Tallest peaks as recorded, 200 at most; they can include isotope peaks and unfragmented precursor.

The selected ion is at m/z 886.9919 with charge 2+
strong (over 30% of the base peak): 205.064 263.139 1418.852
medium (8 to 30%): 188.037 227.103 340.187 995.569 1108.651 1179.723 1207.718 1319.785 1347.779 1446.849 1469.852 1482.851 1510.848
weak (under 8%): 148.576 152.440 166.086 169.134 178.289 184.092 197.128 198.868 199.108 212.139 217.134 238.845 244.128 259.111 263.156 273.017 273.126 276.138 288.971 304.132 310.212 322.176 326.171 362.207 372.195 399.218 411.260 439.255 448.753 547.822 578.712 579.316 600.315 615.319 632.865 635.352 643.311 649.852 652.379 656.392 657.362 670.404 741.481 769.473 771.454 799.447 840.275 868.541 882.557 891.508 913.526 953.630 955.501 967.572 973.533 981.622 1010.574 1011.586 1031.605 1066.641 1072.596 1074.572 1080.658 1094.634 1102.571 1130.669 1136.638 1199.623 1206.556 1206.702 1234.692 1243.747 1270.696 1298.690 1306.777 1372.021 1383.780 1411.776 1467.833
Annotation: y1 = 166.09, b2 = 205.06, y2 = 263.14, a3 = 276.14, b3 = 304.13, internal PVL = 310.21, internal PEL-H2O = 322.18, internal VPE = 326.17, internal PEL = 340.19, y3 = 362.21, internal VPEL = 439.26, b6-CH4SO = 579.32, b11^2 = 600.32, a6 = 615.32, b6 = 643.31, b12^2 = 649.85, internal PELVGR = 652.38, b9-CH4SO = 891.51, b9 = 955.50, y9 = 1031.61, a10 = 1074.57, b10 = 1102.57, y10 = 1130.67, b11 = 1199.62, b12-CH4SO = 1234.69, y11 = 1243.75, a12 = 1270.70, b12 = 1298.69, b13-CH4SO = 1347.78, a13 = 1383.78, b13 = 1411.78, b14-CH4SO = 1446.85, y13 = 1469.85, a14 = 1482.85, b14 = 1510.85
Candidate: GM(+15.99)VPELVGRFPVLVPF
Chance of being right: 99%
Modifications: oxidation on M2
Share of listed intensity explained: 52%
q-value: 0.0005
Organism: Caenorhabditis elegans

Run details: The sample was taken from Caenorhabditis elegans. Meiotic nuclei isolated from young adults; anti-HA immunoprecipitation of SYP-4::HA, SDS-PAGE, in-gel trypsin or chymotrypsin digestion; nanoLC C18 (HSS T3) coupled to Orbitrap Fusion Lumos, positive mode, data-dependent MS/MS; Mascot search with phospho (STY). Sample conditions: strain: syp-4::ha(ie29); gfp::cosa-1(meIs8); genotype: HA-tagged SYP-4, GFP-tagged COSA-1; material: meiotic nuclei from germline; time: young adult (48 hours after L1); medium: peptone-enriched nematode growth medium with E. coli OP50; treatment: bait: anti-HA antibody (SYP-4::HA); extract: anti-HA immunoprecipitation, in-gel digestion. enzyme=chymotrypsin.